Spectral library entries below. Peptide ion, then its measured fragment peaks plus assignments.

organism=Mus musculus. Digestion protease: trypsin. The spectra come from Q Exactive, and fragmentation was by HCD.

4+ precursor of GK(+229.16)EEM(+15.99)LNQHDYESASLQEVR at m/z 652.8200
[102.055, 38%] "imm(E)"
[110.072, 54%] "imm(H)"
[136.076, 21%] "imm(Y)"
[157.126, 11%]
[158.092, 20%] "y1-NH3"
[159.077, 10%] "internal-SA"
[173.129, 49%] "internal-SL-CO"
[175.119, 65%] "y1"
[195.077, 13%]
[201.124, 12%] "internal-SL"
[213.087, 11%]
[230.170, 88%] "intact tag"
[240.098, 10%] "internal-QE-H2O"
[241.082, 20%]
[242.150, 10%] "internal-LQ"
[253.093, 24%] "internal-HD"
[257.142, 11%] "y4-H2O++"
[257.161, 15%] "y2-NH3"
[258.108, 11%] "internal-QE"
[274.187, 100%] "y2"
[313.244, 15%]
[376.276, 12%]
[386.260, 10%]
[388.117, 14%]
[403.230, 40%] "y3"
[415.287, 96%] "b2"
[417.794, 10%]
[435.248, 9%]
[513.278, 17%] "y4-H2O"
[514.261, 26%] "y4-NH3"
[531.289, 94%] "y4"
[544.329, 41%] "b3"
[578.830, 14%]
[644.373, 47%] "y5"
[673.375, 21%] "b4"
[682.343, 15%]
[705.832, 10%] "b10-NH3++"
[714.338, 14%] "b10++"
[731.405, 56%] "y6"
[889.472, 13%] "y8"
Match confidence: 95%

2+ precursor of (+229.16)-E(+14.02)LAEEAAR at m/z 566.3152
[102.055, 16%] "imm(E)"
[112.087, 10%] "imm(R-NH3)"
[114.067, 12%]
[114.092, 6%]
[115.087, 11%]
[116.071, 17%]
[142.086, 7%]
[158.093, 29%] "y1-NH3"
[158.118, 17%]
[175.119, 75%] "y1"
[176.160, 6%]
[186.076, 11%]
[186.153, 8%]
[188.128, 6%]
[188.160, 11%]
[201.087, 9%] "internal-AE"
[229.130, 12%] "y2-NH3"
[230.170, 100%] "intact tag"
[270.109, 7%]
[317.193, 30%] "y3"
[331.218, 9%]
[345.234, 18%] "a1"
[359.213, 10%]
[373.229, 40%] "b1"
[376.276, 17%]
[446.236, 21%] "y4"
[486.312, 25%] "b2"
[505.318, 6%]
[557.350, 32%] "b3"
[580.366, 6%]
[646.316, 10%] "y6"
[658.397, 7%] "a4"
[686.393, 39%] "b4"
[759.401, 12%] "y7"
[787.439, 8%] "a5"
[815.435, 37%] "b5"
[886.474, 17%] "b6"
[973.494, 14%]
[974.496, 26%]
[976.500, 25%]
Match confidence: 90%